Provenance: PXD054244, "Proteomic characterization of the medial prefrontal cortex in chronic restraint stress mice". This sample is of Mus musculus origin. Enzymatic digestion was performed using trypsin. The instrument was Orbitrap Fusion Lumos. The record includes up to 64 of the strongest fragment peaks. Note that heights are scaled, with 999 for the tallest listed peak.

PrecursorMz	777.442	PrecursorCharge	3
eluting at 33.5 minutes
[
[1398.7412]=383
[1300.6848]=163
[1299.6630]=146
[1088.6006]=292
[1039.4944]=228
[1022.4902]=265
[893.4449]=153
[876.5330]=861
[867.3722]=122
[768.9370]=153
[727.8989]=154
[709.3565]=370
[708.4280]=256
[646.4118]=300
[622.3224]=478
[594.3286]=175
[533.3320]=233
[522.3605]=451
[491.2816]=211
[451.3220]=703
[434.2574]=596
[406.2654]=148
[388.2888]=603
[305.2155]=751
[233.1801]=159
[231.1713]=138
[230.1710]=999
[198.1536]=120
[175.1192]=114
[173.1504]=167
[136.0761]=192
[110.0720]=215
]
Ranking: {"[TMTpro]-EGMSPSEK[TMTpro]PAWAK[TMTpro]": "99%"}
Mods: a TMTpro tag on the N-terminus, a TMTpro tag on K8 and a TMTpro tag on K13; Molecular formula: C86[13C]21H171N19[15N]6O29S; Monoisotopic mass: 2329.2922 Da; Intensity explained: 55%; Bond coverage: 9 of 12; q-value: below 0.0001; Organism: Mus musculus; Observed mass: 2329.304 Da; Order taken from the database: P5-S6, P9-W11
Labelled peaks: cleaved tag (305.2155); a1+ (406.2654); b1+ (434.2574); y1+ (451.3220); b2+ (491.2816); y2+ (522.3605); a3+ (594.3286); b3+ (622.3224); y6-NH3++ (646.4118); b4+ (709.3565); b8++ (727.8989); y5+ (876.5330); b6+ (893.4449); b7+ (1022.4902)